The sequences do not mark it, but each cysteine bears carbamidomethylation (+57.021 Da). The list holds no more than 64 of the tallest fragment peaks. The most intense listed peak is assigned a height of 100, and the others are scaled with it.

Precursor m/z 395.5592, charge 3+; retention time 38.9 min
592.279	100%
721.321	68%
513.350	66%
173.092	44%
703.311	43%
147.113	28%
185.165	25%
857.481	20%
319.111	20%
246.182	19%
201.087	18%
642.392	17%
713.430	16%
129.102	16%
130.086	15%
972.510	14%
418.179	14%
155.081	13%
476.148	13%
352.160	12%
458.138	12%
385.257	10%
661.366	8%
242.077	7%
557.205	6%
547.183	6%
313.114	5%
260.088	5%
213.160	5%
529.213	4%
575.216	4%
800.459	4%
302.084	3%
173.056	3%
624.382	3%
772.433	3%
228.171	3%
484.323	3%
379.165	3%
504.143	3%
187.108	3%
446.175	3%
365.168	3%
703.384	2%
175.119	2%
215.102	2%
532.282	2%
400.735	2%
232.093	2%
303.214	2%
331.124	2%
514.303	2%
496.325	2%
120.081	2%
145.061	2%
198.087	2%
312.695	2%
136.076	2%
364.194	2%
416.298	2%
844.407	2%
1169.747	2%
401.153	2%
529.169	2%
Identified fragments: 147.113 -> y1+, 303.214 -> y2+, 416.298 -> y3+, 513.350 -> y4+, 642.392 -> y5+, 713.430 -> y6+, 800.459 -> y7+, 400.735 -> y7++, 857.481 -> y8+, 972.510 -> y9+, 213.160 -> b2+, 129.102 -> y1-H2O+, 130.086 -> y1-NH3+, 496.325 -> y4-NH3+, 624.382 -> y5-H2O+, 312.695 -> y5-H2O++, 185.165 -> a2+, 242.077 -> int DGS-H2O, 260.088 -> int DGS, 331.124 -> int DGSA
Putative peptide: LVDGSAEPIRK [confident, 99%]
Mods: none
Share of listed intensity explained: 34%
Backbone bonds with an ion: 9 of 10
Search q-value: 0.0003
Observed mass: 1183.656 Da
Residues the ladder does not order: L1-V2

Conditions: The protease here was trypsin. The data come from Orbitrap Exploris 480.